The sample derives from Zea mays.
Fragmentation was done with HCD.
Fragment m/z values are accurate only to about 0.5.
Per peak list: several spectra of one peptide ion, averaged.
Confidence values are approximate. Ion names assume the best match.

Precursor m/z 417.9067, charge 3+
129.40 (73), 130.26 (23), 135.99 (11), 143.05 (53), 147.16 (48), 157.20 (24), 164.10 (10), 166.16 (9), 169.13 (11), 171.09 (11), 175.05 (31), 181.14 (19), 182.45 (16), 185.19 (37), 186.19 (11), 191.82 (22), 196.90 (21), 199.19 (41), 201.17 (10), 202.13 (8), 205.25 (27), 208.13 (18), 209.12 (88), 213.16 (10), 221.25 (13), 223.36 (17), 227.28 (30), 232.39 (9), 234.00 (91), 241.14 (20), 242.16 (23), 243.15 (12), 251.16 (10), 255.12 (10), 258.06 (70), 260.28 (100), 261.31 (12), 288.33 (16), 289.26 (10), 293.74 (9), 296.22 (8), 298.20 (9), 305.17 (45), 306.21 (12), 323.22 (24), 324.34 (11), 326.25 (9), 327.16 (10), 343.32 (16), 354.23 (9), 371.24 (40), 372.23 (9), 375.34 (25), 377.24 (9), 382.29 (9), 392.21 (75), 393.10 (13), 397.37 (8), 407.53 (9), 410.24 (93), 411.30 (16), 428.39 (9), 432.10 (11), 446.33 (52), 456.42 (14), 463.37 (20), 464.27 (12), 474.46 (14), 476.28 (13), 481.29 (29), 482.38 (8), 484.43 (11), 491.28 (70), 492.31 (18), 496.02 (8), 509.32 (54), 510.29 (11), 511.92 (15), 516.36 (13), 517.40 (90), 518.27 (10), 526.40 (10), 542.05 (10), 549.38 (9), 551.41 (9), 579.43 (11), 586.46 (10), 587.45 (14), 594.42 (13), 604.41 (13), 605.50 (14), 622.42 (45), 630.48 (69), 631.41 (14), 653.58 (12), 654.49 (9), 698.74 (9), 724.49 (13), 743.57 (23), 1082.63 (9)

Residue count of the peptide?
It has 12 residues.

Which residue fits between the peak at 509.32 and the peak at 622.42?
Subtraction gives 113.10, which matches the residue mass of leucine or isoleucine (L/I) (113.08).

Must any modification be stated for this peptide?
None.

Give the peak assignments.
147.16 y1
260.28 y2
375.34 y3
446.33 y4
517.40 y5
630.48 y6
743.57 y7
209.12 b2
323.22 b3
410.24 b4
509.32 b5
622.42 b6
305.17 b3-H2O
392.21 b4-H2O
491.28 b5-H2O
604.41 b6-H2O
181.14 a2
382.29 a4
481.29 a5
393.10 b4-H2O iso1
411.30 b4 iso1
510.29 b5 iso1
518.27 y5 iso1
631.41 y6 iso1

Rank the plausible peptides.
* HANSVLLAADLK | near certain

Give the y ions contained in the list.
y1, y2, y3, y4, y5, y6 and y7.